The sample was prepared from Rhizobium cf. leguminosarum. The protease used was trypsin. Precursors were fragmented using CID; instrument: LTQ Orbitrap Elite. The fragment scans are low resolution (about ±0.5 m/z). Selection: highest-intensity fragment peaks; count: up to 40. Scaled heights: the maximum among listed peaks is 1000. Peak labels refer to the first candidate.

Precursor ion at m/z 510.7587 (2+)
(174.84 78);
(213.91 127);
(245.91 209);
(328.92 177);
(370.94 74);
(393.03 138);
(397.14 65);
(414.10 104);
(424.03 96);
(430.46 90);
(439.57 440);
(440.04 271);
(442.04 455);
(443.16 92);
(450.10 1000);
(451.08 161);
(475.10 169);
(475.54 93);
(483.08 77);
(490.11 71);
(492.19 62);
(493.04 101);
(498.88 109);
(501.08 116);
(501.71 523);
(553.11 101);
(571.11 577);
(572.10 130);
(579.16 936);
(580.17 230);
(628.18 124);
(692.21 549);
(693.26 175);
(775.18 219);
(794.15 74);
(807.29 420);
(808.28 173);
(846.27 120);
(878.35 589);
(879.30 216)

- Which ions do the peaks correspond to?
  174.84: y1 +R
245.91: y2 +A
393.03: y3 +F
450.10: y4 +G
579.16: y5 +E
692.21: y6 +L
807.29: y7 +D
878.35: y8 +A
439.57: y8++
475.10: y9++ +A
213.91: b3 +AAA
328.92: b4 +D
442.04: b5 +L
571.11: b6 +E
628.18: b7 +G
775.18: b8 +F
846.27: b9 +A
424.03: b5-H2O
553.11: b6-H2O
414.10: a5
501.71: parent-H2O++
443.16: b5 isotope
451.08: y4 isotope
572.10: b6 isotope
580.17: y5 isotope
693.26: y6 isotope
808.28: y7 isotope
879.30: y8 isotope

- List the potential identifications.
  AAADLEGFAR
Confidence: 99%

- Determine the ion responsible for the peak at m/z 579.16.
  The peak at m/z 579.16 is y5: the last 5 residues (EGFAR), charge 1+.

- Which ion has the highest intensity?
  Identity of m/z 450.10: y4 - the last 4 residues (GFAR), charge 1+.

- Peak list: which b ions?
  b3, b4, b5, b6, b7, b8 and b9.